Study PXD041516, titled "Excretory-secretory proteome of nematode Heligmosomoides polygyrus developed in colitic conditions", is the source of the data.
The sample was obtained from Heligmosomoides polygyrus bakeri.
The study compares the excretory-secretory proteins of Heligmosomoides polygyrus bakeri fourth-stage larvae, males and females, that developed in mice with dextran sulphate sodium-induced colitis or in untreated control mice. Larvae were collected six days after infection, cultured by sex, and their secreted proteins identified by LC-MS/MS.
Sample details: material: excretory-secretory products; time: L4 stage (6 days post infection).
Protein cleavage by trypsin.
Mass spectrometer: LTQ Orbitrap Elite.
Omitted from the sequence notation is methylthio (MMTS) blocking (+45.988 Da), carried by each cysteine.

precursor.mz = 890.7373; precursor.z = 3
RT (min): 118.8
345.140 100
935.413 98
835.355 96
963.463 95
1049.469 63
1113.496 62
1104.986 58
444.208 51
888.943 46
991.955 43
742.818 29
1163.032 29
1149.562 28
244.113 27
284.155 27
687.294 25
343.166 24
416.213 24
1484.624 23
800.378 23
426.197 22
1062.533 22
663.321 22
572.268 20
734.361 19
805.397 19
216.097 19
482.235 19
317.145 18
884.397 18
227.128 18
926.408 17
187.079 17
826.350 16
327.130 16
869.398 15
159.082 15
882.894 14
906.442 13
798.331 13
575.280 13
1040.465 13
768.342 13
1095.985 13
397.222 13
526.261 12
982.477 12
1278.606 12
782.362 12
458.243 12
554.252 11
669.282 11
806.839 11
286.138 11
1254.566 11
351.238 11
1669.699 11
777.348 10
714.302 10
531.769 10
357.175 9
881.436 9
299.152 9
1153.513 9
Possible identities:
  TGGEVQDLSLGEGCESVGTAAHELGHA (90%)
Chemical formula: C108H172N32O43S2; Theoretical neutral mass: 2669.1697 Da; Protein: Zinc metalloproteinase (HPBE_LOCUS23140, A0A183GKC3); Position in protein: 197-223; Species: Heligmosomoides polygyrus; Observed mass: 2669.190 Da
Assigned peaks: 345.140 [b4] | 963.463 [y10] | 1104.986 [y22-H2O^2+] | 444.208 [b5] | 742.818 [y15^2+] | 1149.562 [y12] | 687.294 [b7] | 416.213 [a5] | 1484.624 [y15] | 800.378 [b8] | 426.197 [b5-H2O] | 1062.533 [y11] | 663.321 [y6] | 572.268 [b6] | 734.361 [y7] | 805.397 [y8] | 216.097 [b3] | 482.235 [y10^2+] | 317.145 [a4] | 327.130 [b4-H2O] | 869.398 [b9-H2O] | 906.442 [y9] | 798.331 [y16-H2O^2+] | 575.280 [y12^2+] | 397.222 [y4] | 526.261 [y5] | 982.477 [b10-H2O] | 1278.606 [y13] | 782.362 [b8-H2O] | 554.252 [b6-H2O] | 669.282 [b7-H2O] | 286.138 [int GEV] | 714.302 [y14^2+] | 531.769 [y11^2+] | 357.175 [int EVQ]